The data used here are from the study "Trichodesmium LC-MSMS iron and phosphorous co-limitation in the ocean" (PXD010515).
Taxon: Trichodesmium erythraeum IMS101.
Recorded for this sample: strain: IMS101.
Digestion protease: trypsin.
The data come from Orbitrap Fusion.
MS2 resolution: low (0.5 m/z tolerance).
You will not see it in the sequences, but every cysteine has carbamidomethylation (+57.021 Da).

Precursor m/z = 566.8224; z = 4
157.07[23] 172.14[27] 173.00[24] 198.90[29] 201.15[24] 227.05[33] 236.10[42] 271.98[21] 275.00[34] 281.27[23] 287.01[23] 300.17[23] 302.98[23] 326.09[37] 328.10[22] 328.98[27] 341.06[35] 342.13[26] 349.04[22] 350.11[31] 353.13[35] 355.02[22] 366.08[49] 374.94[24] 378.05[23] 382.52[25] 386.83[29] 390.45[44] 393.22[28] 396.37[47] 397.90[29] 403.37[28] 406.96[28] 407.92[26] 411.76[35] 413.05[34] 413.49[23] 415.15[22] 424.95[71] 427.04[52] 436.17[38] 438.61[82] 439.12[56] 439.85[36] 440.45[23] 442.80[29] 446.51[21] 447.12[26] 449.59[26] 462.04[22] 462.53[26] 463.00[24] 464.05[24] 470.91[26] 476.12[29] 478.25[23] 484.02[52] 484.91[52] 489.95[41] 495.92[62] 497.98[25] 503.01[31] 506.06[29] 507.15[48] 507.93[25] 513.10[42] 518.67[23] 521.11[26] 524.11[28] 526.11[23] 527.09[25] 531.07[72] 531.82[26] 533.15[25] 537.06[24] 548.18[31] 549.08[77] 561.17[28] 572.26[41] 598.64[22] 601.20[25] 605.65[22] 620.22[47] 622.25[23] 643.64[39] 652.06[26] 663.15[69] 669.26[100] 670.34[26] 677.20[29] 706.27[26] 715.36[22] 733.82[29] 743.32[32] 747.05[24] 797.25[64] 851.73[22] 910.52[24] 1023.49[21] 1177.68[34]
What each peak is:
201.15: b2
572.26: y5
605.65: y11 2+
669.26: y6
670.34: y6 M+1
797.25: y7
910.52: y8 or y17 2+
1023.49: y9
Candidates:
#1 SLM(+15.99)PEILALASVLIQPGRPDK, 0.65
Precursor neutral mass: 2263.260 Da